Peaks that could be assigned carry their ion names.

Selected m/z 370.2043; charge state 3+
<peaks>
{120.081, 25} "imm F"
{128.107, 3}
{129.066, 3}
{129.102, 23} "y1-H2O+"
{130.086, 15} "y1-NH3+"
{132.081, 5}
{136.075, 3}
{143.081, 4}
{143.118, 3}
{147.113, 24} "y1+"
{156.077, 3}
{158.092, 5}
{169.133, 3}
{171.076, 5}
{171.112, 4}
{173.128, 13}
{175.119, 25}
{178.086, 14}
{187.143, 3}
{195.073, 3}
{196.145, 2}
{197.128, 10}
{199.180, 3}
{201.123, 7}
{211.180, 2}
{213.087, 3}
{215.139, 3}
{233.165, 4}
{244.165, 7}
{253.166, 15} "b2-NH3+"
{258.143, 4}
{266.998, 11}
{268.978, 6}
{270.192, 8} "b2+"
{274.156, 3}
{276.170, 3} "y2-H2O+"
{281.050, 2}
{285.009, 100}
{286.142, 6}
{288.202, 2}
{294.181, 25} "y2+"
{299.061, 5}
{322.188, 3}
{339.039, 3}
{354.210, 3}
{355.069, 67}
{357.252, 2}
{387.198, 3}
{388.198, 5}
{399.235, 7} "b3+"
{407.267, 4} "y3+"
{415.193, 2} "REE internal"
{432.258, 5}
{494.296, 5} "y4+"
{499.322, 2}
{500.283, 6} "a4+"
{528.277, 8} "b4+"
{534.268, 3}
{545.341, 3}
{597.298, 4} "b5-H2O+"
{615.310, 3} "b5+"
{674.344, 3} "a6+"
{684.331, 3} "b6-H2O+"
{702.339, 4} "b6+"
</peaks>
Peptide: LREESSIFK
Confidence in the match: 0.99
Alternatives: none found
Modifications: none; Elemental formula: C49H81N13O16; Precursor mass error: -1.2 ppm; Intensity explained: 33%; Bonds covered: 7 of 8; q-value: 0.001; Protein's organism: Mus musculus; Observed mass: 1107.591 Da; Order not shown by the fragments: L1-R2

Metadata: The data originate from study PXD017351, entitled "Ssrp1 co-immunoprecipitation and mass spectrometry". The origin of the sample is Mus musculus. Proteins were digested with trypsin. Fragmentation was carried out by HCD, with Q Exactive as the instrument.